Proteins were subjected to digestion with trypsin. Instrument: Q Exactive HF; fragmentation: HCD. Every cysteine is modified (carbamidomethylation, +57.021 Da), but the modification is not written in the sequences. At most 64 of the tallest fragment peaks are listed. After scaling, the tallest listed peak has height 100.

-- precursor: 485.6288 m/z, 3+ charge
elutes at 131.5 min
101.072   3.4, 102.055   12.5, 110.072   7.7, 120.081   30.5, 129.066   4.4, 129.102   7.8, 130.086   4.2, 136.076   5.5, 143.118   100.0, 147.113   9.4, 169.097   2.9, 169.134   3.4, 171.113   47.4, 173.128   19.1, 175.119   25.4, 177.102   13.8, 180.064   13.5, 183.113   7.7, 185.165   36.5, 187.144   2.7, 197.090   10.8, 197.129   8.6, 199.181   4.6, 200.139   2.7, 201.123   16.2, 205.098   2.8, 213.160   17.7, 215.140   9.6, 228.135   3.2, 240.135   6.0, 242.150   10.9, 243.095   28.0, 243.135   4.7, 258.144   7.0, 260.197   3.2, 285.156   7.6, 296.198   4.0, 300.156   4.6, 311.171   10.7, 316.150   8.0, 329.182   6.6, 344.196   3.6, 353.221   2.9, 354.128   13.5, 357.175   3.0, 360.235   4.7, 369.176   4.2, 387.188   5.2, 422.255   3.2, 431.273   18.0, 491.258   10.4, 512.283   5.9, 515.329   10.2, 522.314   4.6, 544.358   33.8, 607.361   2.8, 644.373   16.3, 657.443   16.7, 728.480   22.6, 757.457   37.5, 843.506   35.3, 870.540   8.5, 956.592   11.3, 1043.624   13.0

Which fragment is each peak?
147.113 y1 +K | 260.197 y2 +L | 544.358 y4 +QR | 657.443 y5 +I | 843.506 y7 +AD | 422.255 y7²⁺ | 956.592 y8 +L | 129.102 y1-H2O | 130.086 y1-NH3 | 200.139 y3-NH3²⁺ | 240.135 b2-NH3 | 120.081 b2-H2O²⁺ | 369.176 b3-NH3 | 101.072 immonium Q | 102.055 immonium E

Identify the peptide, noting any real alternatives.
KQELLADIQRLK
Confidence: high, 98%